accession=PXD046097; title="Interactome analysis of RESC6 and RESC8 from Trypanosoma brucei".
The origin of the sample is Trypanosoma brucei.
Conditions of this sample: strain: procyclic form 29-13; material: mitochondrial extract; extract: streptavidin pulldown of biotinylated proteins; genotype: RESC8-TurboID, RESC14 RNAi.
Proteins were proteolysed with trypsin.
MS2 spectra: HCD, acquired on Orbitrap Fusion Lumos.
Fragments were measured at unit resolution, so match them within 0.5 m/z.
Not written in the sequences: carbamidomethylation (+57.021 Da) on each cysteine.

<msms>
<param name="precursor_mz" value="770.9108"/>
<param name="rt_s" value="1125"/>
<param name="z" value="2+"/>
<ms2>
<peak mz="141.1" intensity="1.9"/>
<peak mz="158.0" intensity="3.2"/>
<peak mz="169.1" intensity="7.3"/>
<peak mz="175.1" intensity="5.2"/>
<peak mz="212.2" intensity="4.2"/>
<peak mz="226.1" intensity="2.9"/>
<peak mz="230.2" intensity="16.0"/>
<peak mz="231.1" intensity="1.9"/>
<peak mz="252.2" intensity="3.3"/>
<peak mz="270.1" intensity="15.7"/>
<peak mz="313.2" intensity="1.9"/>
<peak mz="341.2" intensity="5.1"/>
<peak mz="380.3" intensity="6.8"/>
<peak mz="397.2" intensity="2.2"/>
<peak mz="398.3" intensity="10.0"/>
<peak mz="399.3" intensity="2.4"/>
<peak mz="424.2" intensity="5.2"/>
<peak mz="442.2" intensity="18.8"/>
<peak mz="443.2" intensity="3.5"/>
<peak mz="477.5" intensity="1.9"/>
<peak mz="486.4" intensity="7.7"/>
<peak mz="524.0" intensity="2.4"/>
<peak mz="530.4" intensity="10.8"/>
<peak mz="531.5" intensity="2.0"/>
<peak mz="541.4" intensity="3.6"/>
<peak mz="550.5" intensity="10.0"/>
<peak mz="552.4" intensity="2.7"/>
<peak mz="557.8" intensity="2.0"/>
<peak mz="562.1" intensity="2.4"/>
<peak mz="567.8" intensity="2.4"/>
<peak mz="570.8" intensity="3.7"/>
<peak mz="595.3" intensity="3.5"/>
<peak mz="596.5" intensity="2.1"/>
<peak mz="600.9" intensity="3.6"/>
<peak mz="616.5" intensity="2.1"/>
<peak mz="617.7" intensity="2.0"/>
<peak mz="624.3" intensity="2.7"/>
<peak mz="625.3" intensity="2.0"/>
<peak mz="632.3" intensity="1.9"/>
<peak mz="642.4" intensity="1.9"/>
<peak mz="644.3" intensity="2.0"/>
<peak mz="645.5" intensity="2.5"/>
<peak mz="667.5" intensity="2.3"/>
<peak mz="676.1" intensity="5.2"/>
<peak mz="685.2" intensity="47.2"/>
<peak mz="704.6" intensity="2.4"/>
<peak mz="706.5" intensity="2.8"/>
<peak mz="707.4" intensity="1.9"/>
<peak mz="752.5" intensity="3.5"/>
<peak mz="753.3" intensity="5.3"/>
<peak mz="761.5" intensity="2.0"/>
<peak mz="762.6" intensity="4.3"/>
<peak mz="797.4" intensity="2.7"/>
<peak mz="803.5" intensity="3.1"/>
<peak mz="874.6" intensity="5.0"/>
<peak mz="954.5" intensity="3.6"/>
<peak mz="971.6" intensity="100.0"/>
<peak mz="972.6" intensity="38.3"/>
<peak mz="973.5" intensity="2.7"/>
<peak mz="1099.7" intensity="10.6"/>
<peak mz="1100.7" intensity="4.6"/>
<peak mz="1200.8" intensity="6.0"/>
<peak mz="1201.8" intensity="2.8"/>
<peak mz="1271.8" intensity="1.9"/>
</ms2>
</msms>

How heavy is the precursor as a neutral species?
Multiplying (m/z − 1.00728) by 2 gives a neutral mass of 1539.807 Da.

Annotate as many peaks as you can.
175.1 → y1 +R
530.4 → y4 +VQK
645.5 → y5 +D
803.5 → y7 +SA
874.6 → y8 +A
971.6 → y9 +P
486.4 → y9++
1099.7 → y10 +K
550.5 → y10++
1200.8 → y11 +T
600.9 → y11++
685.2 → y13++ +PA
270.1 → b3 +GDP
341.2 → b4 +A
442.2 → b5 +T
667.5 → b7 +KP
158.0 → y1-NH3
954.5 → y9-NH3
252.2 → b3-H2O
424.2 → b5-H2O
552.4 → b6-H2O
313.2 → a4
797.4 → a9
443.2 → b5 isotope
531.5 → y4 isotope
972.6 → y9 isotope
1100.7 → y10 isotope
1201.8 → y11 isotope

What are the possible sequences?
GDPATKPASADVQKR
Posterior probability: 0.99

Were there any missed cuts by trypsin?
Yes; the enzyme missed 1, after K14.